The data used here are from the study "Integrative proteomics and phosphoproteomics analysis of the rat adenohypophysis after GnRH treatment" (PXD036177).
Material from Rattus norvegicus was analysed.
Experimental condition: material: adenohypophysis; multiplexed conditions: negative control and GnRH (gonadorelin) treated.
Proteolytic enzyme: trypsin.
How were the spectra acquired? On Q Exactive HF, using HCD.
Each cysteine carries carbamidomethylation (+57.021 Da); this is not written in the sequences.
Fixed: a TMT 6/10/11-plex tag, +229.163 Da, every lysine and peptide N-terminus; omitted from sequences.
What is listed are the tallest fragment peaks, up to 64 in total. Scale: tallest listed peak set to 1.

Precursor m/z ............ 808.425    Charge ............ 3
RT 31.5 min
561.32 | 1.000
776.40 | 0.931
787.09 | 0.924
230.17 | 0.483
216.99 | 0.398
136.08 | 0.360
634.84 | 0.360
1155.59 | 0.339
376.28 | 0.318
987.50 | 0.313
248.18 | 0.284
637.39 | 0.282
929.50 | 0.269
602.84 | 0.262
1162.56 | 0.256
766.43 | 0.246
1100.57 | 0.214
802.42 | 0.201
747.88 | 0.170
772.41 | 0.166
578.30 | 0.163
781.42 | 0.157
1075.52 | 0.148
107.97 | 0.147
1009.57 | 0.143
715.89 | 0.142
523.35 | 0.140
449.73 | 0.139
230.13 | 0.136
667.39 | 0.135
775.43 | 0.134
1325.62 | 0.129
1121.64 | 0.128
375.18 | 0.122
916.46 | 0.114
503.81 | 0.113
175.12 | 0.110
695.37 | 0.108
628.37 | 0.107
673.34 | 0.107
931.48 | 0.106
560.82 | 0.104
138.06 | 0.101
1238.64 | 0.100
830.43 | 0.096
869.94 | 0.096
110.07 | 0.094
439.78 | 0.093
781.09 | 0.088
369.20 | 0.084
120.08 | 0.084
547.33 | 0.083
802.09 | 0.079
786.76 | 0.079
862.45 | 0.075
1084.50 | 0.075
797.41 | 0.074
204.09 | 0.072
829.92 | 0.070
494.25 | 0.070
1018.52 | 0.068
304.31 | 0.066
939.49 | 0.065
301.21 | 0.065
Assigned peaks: 376.28 (y1 +K); 523.35 (y2 +F); 637.39 (y3 +N); 766.43 (y4 +E); 929.50 (y5 +Y); 1155.59 (y7 +PE); 578.30 (y7(2+)); 439.78 (b4(2+)); 503.81 (b5(2+) +Q); 1121.64 (b6 +D); 561.32 (b6(2+)); 634.84 (b7(2+) +M(ox)); 747.88 (b9(2+) +PE); 787.09 (precursor-64(3+)); 802.42 (precursor-18(3+)); 120.08 (imm(F)); 136.08 (imm(Y)); 230.17 (tag ion)
Suggested sequence: KAGYQDM(ox)PEYENFK (99%)
Modifications: oxidation on M7 | Formula: C101[13C]12H170N21[15N]3O32S | Theoretical neutral mass: 2422.2447 Da | Intensity explained: 46% | Bonds covered: 9 of 13